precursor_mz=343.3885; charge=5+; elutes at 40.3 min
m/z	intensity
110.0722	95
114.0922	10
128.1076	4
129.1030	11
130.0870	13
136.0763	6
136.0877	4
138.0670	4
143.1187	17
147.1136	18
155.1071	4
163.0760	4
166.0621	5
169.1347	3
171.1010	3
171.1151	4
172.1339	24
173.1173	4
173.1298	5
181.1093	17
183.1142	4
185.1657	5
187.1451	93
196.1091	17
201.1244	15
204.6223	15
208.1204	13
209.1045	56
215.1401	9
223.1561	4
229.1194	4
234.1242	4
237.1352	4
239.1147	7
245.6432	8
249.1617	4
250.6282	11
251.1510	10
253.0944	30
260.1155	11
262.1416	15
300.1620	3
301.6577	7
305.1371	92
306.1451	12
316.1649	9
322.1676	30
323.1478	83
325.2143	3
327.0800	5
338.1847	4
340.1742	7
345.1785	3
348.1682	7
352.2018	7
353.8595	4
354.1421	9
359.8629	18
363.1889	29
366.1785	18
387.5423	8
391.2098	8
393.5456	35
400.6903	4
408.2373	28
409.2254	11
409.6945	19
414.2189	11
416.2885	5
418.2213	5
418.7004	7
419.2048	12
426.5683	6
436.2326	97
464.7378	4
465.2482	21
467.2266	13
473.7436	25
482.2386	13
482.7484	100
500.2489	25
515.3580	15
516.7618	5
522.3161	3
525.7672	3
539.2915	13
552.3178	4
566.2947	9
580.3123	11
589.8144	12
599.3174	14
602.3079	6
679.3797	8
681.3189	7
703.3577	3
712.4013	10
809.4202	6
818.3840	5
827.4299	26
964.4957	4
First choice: HANIVTLHDIVHTDK
Match confidence: 0.99
Modified residues: none | Theoretical neutral mass: 1711.9006 Da | Error: +3.2 ppm | From protein: Cyclin-dependent kinase 17 (CDK17, Q00537) | Organism: Homo sapiens | Stretches of unproven order: H1-A2
Assignments:
110.07,immonium H
129.10,y1-H2O
130.09,y1-NH3
147.11,y1
173.13,internal VT-CO
181.11,a2
183.11,internal VT-H2O
187.15,internal TL-CO
201.12,internal VT
209.10,b2
215.14,internal TL
223.16,internal LH-CO
229.12,internal DI
237.14,internal VH
239.11,internal HT
250.63,y4++
251.15,internal LH
253.09,internal HD
262.14,y2
300.16,y5++
305.14,b3-H2O
322.17,y8+++
323.15,b3
338.18,internal VHT
345.18,y3-H2O
352.20,internal TLH
354.14,internal HTD
359.86,y9+++
363.19,y3
366.18,internal LHD
393.55,y10+++
408.24,a4
414.22,y7++
418.22,b4-H2O
419.20,b4-NH3
426.57,y11+++
436.23,b4
465.25,internal HDIV
467.23,internal TLHD
473.74,y8-H2O++
482.24,y4-H2O
482.75,y8++
500.25,y4
539.29,y9++
589.81,y10++
599.32,y5
712.40,y6
809.42,y7-H2O
827.43,y7
964.50,y8

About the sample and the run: The origin of the sample is Homo sapiens. The protein sample was treated with trypsin for digestion. Note that fragmentation was by HCD.